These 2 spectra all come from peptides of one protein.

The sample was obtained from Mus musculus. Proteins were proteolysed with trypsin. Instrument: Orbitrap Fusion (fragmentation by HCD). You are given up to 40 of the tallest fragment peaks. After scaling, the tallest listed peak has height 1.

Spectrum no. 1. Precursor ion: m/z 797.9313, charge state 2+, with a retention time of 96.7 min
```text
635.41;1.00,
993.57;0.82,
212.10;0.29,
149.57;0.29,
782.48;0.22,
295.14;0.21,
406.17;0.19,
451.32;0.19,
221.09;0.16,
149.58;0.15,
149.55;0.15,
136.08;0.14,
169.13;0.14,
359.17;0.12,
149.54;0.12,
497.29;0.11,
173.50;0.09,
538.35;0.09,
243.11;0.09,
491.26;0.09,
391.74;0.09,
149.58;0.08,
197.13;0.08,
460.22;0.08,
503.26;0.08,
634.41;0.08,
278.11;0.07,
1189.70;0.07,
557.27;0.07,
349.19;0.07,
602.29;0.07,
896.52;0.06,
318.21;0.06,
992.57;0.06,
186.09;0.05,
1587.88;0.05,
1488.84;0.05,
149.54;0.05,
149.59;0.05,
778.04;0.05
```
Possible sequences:
1. YGGQPVPNFPSK[TMTpro] | 99%
Marked peaks: {"136.08": "immonium Y", "169.13": "int(PV-CO)", "186.09": "int(GQ)", "197.13": "int(PV)", "212.10": "int(PN)", "221.09": "b2", "243.11": "int(GGQ)", "278.11": "b3", "359.17": "int(PNF)", "406.17": "b4", "451.32": "y1", "497.29": "y6++", "538.35": "y2", "602.29": "b6", "635.41": "y3", "782.48": "y4", "896.52": "y5", "993.57": "y6", "1189.70": "y8"}

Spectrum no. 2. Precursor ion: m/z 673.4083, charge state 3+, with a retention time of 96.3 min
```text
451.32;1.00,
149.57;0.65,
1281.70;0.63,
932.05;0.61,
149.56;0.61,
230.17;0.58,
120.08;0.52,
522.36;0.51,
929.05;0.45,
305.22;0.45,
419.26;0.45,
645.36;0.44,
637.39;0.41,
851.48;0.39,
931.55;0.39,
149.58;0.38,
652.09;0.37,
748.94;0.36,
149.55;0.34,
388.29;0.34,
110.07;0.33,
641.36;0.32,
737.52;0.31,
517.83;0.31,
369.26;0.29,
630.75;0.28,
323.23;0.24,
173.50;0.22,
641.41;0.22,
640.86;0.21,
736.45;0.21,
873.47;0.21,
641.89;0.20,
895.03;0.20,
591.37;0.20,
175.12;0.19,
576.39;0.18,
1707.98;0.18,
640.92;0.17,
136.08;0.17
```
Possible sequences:
1. [TMTpro]-K[TMTpro]PAEFTVDAK[TMTpro] | 99%
Marked peaks: {"120.08": "immonium F", "305.22": "whole tag", "369.26": "b1++", "419.26": "y5++", "451.32": "y1", "517.83": "b4++", "522.36": "y2", "591.37": "b5++", "637.39": "y3", "641.36": "y9++", "641.89": "b6++", "736.45": "y4", "737.52": "b1", "748.94": "b8++", "1281.70": "y9"}

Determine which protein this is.
Filamin-A (Flna, Q8BTM8).